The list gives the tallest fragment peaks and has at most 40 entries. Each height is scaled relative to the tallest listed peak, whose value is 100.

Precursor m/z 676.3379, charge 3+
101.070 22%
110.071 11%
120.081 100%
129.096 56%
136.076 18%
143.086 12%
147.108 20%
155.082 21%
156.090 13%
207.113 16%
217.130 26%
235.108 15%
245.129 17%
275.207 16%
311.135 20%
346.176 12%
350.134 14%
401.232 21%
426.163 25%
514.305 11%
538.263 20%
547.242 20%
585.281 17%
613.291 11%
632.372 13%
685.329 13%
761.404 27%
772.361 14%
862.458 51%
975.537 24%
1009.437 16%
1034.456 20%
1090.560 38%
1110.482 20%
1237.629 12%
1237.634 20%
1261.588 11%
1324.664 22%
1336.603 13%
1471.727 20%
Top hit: QAQDIFSFDLTEEEVKK
Conf.: high, 99%
Modified residues: none; Chemical formula: C90H139N21O32; Calculated monoisotopic mass: 2025.9895 Da; Share of listed intensity explained: 56%; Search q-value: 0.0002; Neutral mass: 2025.992 Da; Residues the ladder does not order: Q1-I5, E12-V15
Annotated peaks:
275.207	y2 +KK
761.404	y6
862.458	y7 +T
975.537	y8 +L
1090.560	y9 +D
1237.629	y10 +F
1324.664	y11 +S
1471.727	y12 +F
311.135	b3-NH3
426.163	b4-NH3
538.263	b5-H2O
685.329	b6-H2O
772.361	b7-H2O
1034.456	b9-H2O
101.070	a1
207.113	int(FS-CO)
235.108	int(FS)
350.134	int(SFD)
120.081	imm. F

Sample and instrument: The proteins had been digested by trypsin.